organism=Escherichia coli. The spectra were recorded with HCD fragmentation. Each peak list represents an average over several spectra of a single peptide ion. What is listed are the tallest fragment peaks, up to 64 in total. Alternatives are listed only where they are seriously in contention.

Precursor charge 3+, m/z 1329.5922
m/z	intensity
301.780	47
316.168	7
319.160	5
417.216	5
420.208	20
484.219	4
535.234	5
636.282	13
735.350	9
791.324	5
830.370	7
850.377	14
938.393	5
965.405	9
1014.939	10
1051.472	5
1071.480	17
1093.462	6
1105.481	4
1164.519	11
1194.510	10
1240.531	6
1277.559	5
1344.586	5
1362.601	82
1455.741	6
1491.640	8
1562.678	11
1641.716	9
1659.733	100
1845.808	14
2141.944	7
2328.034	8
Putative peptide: ALMTGDSDFLATSHNSHNELWPAEPATQDDVTDTGDK
Match confidence: 99%
PTMs: none | Monoisotopic mass: 3985.7548 Da | Matched intensity: 86% | Residues whose order the peaks leave open: A1-M3, G5-D8, A11-E19, P25-A26, G35-K37
Peaks accounted for:
| m/z | ion |
|---|---|
| 1659.733 | y16 |
| 1362.601 | y13 |
| 420.208 | y4 |
| 1071.480 | b20^2+ |
| 850.377 | y8 |
| 1845.808 | y17 |
| 636.282 | y6 |
| 1562.678 | y15 |
| 1164.519 | b21^2+ |
| 1014.939 | b19^2+ |
| 1194.510 | y11 |
| 735.350 | y7 |
| 965.405 | y9 |
| 1641.716 | y16-H2O |
| 2328.034 | b21 |
| 1491.640 | y14 |
| 830.370 | y16^2+ |
| 316.168 | b3 |
| 2141.944 | b20 |
| 1093.462 | y10 |
| 535.234 | y5 |
| 791.324 | b8 |
| 1051.472 | b10 |
| 1344.586 | y13-H2O |
| 417.216 | b4 |
| 938.393 | b9 |
| 319.160 | y3 |
| 484.219 | internal WPAE |